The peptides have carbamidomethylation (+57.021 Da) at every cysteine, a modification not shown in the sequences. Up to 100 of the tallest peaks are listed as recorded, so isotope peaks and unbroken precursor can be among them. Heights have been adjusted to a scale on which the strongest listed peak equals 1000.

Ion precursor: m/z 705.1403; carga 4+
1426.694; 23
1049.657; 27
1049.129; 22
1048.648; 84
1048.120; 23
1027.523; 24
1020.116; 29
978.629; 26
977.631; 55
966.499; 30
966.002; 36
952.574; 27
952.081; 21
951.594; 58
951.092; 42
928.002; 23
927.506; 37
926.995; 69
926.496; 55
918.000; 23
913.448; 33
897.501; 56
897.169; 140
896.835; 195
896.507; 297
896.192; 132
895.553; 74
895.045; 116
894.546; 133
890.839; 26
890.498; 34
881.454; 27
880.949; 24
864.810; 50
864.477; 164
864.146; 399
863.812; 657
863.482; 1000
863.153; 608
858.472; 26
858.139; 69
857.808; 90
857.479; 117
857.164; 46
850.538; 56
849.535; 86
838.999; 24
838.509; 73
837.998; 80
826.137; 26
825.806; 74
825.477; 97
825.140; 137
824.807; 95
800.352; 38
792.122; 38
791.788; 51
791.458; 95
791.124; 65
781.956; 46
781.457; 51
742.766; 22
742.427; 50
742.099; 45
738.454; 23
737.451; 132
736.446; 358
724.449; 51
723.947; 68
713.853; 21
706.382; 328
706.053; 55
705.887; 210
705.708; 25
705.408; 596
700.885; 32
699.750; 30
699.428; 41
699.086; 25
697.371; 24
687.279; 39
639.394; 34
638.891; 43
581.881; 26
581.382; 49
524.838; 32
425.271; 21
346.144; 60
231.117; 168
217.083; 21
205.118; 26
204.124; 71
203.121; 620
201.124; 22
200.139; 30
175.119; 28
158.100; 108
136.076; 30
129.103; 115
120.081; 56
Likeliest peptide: MVDTFEGHIIIDGIDIAKLPLHTLR
Estimated probability: 0.99
Modifications: none; Mass error: +2.2 ppm; Share of listed intensity explained: 63%; Cleavages seen: 17 of 24; Observed mass: 2816.532 Da; Order taken from the database: M1-V2, G7-H8, G13-I14, P20-L24
Explained peaks:
- y23^3 isotope, 863.482
- y23^3 2nd isotope, 863.812
- a2, 203.121
- y23^3, 863.153
- y23^3 3rd isotope, 864.146
- y6, 736.446
- b2, 231.117
- y22^3 isotope, 825.140
- y16^2, 894.546
- y6 isotope, 737.451
- y16^2 isotope, 895.045
- y22^3 2nd isotope, 825.477
- y21^3 isotope, 791.458
- y22^3, 824.807
- y7, 849.535
- y9, 1048.648
- y15^2, 837.998
- y22^3 3rd isotope, 825.806
- y16^2 2nd isotope, 895.553
- a2 isotope, 204.124
- y13^2, 723.947
- y21^3, 791.124
- b3, 346.144
- y17^2 isotope, 951.594
- y7 isotope, 850.538
- immonium F, 120.081
- y8, 977.631
- y13^2 isotope, 724.449
- y14^2, 781.457
- y21^3 2nd isotope, 791.788
- y20^3 isotope, 742.427
- y10^2, 581.382
- y14^2 isotope, 781.956
- y20^3, 742.099
- y11^2, 638.891
- y17^2, 951.092
- y21^3 3rd isotope, 792.122
- y11^2 isotope, 639.394
- precursor-17^4, 700.885
- y9^2, 524.838
- AK internal, 200.139
- y1, 175.119
- y9 isotope, 1049.657
- y8 isotope, 978.629
- y10^2 isotope, 581.881
- y19^3, 699.086
- y19^2, 1048.120
- y6 2nd isotope, 738.454
- y20^3 2nd isotope, 742.766
- y7^2, 425.271
- DT internal, 217.083

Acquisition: The sample: run type: standard. Fragmented by HCD. Sample: chemically synthesised peptides.